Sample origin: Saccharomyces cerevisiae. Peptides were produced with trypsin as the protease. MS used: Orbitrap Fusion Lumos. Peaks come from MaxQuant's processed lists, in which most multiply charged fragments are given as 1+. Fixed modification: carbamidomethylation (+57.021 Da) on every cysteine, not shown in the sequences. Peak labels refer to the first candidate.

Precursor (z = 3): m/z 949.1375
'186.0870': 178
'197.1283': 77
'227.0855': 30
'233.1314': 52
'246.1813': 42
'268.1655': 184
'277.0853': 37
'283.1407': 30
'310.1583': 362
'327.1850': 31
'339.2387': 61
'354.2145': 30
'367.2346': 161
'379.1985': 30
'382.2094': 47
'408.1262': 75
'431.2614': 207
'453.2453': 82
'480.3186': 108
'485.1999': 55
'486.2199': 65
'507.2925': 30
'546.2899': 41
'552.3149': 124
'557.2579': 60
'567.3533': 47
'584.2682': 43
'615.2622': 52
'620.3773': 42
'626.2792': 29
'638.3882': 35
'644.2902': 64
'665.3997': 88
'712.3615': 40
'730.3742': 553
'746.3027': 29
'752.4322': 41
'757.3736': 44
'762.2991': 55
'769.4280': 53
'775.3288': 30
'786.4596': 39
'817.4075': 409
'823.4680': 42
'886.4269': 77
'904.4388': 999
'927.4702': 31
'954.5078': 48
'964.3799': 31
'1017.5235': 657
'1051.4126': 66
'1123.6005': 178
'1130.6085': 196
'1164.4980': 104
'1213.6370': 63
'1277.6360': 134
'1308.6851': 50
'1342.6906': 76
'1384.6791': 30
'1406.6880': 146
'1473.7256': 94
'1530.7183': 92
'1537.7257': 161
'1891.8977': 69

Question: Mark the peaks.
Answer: 246.1813 is y2 +VK, 431.2614 is y4 +GQ, 546.2899 is y5 +D, 730.3742 is y7 +PS, 817.4075 is y8 +S, 904.4388 is y9 +S, 1017.5235 is y10 +I, 1130.6085 is y11 +I, 1277.6360 is y12 +M(+15.99), 1406.6880 is y13 +E, 1537.7257 is y14 +M, 1891.8977 is y15 +K(+226.08), 186.0870 is b2 +GQ, 283.1407 is b3 +P, 382.2094 is b4 +V, 453.2453 is b5 +A, 552.3149 is b6 +V, 665.3997 is b7 +L, 752.4322 is b8 +S, 823.4680 is b9 +A, 954.5078 is b10 +M, 1308.6851 is b11 +K(+226.08), 712.3615 is y7-H2O, 886.4269 is y9-H2O, 1213.6370 is y12-CH4SO, 1342.6906 is y13-CH4SO, 1473.7256 is y14-CH4SO, 354.2145 is a4, 197.1283 is PV internal, 268.1655 is PVA internal, 277.0853 is EM(+15.99) internal, 367.2346 is PVAV internal, 408.1262 is MEM(+15.99) internal, 480.3186 is PVAVL internal, 485.1999 is PSDGQ internal, 486.2199 is MK(+226.08) internal, 557.2579 is AMK(+226.08) internal, 567.3533 is PVAVLS internal, 584.2682 is PSDGQV internal, 615.2622 is K(+226.08)ME internal, 644.2902 is SAMK(+226.08) internal, 746.3027 is MK(+226.08)ME internal, 762.2991 is K(+226.08)MEM(+15.99) internal

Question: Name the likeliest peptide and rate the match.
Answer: {"GQPVAVLSAMK(+226.08)MEM(+15.99)IISSPSDGQVK": 0.90}

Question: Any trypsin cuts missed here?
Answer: No missed sites.

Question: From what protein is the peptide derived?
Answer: Pyruvate carboxylase 1 (PYC1, P11154), residues 1125 to 1149.

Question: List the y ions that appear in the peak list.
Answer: y2, y4, y5, y7, y8, y9, y10, y11, y12, y13, y14 and y15.

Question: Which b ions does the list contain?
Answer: b2, b3, b4, b5, b6, b7, b8, b9, b10 and b11.